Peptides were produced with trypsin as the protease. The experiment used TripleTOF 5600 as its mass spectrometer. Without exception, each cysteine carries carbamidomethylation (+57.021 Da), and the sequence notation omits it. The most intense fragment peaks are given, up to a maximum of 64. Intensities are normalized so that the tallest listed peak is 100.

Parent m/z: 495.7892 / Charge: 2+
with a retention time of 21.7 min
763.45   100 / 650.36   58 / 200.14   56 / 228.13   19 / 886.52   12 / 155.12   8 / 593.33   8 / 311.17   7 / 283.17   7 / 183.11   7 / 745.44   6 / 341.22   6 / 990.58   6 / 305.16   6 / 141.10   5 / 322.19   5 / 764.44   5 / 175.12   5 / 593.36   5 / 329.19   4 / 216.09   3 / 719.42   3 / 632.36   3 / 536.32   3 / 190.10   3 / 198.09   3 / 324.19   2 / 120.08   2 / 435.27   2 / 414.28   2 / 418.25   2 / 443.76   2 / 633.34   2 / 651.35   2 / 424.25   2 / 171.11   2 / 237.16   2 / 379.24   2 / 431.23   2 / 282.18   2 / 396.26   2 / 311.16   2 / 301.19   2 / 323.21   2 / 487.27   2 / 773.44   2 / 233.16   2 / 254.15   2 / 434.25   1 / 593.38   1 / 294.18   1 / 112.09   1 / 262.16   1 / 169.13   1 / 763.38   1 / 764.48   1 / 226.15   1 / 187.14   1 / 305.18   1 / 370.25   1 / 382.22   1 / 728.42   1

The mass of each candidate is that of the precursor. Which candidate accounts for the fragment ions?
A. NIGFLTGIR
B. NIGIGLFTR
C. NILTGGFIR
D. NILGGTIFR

Candidate D: NILGGTIFR.

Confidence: 99%
Peaks accounted for: 175.12 y(1), 322.19 y(2), 435.27 y(3), 536.32 y(4), 593.33 y(5), 650.36 y(6), 763.45 y(7), 382.22 y(7) 2+, 228.13 b(2), 341.22 b(3), 305.16 y(2)-NH3, 418.25 y(3)-NH3, 632.36 y(6)-H2O, 633.34 y(6)-NH3, 745.44 y(7)-H2O, 323.21 b(3)-H2O, 324.19 b(3)-NH3, 200.14 a(2), 487.27 precursor-NH3 2+, 171.11 int(LG), 112.09 R-NH3 immonium, 120.08 F immonium